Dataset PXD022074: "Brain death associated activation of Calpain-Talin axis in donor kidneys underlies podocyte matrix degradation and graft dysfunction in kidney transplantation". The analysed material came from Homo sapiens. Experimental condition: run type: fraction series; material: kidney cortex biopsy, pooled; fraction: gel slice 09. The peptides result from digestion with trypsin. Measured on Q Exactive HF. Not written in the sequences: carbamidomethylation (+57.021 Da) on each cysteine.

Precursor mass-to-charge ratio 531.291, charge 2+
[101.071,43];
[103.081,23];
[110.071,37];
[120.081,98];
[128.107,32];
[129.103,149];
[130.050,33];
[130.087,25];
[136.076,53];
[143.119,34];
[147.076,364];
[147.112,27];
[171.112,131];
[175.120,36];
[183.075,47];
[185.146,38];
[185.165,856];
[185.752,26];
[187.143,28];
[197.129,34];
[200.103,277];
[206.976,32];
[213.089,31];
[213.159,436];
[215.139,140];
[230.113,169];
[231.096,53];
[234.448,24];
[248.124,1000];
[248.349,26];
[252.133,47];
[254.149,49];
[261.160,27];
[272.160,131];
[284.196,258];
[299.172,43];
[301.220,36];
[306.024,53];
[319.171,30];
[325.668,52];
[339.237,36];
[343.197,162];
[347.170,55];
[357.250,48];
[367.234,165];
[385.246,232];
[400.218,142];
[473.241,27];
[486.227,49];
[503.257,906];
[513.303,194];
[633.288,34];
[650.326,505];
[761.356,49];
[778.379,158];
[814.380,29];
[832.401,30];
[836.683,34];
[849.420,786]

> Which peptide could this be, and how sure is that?
LVAQFPSSGR
Certainty: 0.99
Not ruled out: nothing close

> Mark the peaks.
503.257 y5+
185.165 a2+
849.420 y8+
650.326 y6+
213.159 b2+
200.103 int. AQ
284.196 b3+
778.379 y7+
171.112 int. VA
120.081 immonium F
347.170 int. AQF
325.668 y6++
486.227 y5-NH3+
761.356 y7-NH3+
252.133 y5++
101.071 immonium Q
299.172 int. VAQ
175.120 y1+
143.119 int. VA-CO
633.288 y6-NH3+
319.171 y3+
832.401 y8-NH3+

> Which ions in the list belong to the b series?
b2 and b3.

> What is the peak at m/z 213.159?
m/z 213.159 is b2+: the first 2 residues (LV), charge 1+.